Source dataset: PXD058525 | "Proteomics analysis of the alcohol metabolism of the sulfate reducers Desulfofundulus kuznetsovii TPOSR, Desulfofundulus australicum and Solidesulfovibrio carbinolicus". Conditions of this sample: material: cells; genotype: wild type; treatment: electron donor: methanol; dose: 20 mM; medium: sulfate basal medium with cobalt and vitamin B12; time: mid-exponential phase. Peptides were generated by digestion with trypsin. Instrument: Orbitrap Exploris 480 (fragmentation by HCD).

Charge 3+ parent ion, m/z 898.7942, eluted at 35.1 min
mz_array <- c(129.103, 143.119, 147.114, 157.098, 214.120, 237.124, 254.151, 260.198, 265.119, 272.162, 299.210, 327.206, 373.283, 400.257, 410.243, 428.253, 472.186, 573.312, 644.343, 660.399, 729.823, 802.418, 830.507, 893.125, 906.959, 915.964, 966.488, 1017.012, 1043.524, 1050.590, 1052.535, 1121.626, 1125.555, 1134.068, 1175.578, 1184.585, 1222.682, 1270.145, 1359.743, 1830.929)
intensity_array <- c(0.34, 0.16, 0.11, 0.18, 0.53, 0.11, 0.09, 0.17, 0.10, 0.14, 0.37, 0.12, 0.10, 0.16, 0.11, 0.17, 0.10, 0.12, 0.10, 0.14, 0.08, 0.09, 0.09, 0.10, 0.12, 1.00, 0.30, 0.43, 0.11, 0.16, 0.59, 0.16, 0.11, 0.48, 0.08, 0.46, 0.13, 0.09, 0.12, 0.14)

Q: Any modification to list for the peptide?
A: Yes: deamidation on N24.

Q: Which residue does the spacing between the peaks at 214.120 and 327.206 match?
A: Delta = 113.086; match: leucine or isoleucine (L/I) (residue mass 113.084).

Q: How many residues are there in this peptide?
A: Number of residues: 27.

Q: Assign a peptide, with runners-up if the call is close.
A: GVGLTYATTPMGADHTAGYAVATN[Deamidated]ILK
Assignment confidence: highly likely

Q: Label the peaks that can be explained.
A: 129.103 a2; 147.114 y1; 157.098 b2; 214.120 b3; 237.124 int(TY-CO); 254.151 int(GLT-H2O); 260.198 y2; 265.119 int(TY); 272.162 int(GLT); 299.210 a4; 327.206 b4; 373.283 y3; 400.257 a5; 410.243 b5-H2O; 428.253 b5; 472.186 int(PMGAD); 573.312 b6-H2O; 644.343 b7-H2O; 660.399 y6; 830.507 y8; 893.125 precursor-NH3^3; 906.959 y18-H2O^2; 915.964 y18^2; 966.488 y19^2; 1017.012 y20^2; 1043.524 y21-H2O^2; 1050.590 y10; 1052.535 y21^2; 1121.626 y11; 1125.555 y22-NH3^2; 1134.068 y22^2; 1175.578 y23-H2O^2; 1184.585 y23^2; 1222.682 y12; 1359.743 y13; 1830.929 y18

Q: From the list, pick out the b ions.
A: b2, b3, b4 and b5.

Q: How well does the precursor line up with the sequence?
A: By calculation the m/z is 898.7863, which means an error of +8.8 ppm.

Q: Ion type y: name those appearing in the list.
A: y1, y2, y3, y6, y8, y10, y11, y12, y13, y18, y19, y20, y21, y22 and y23.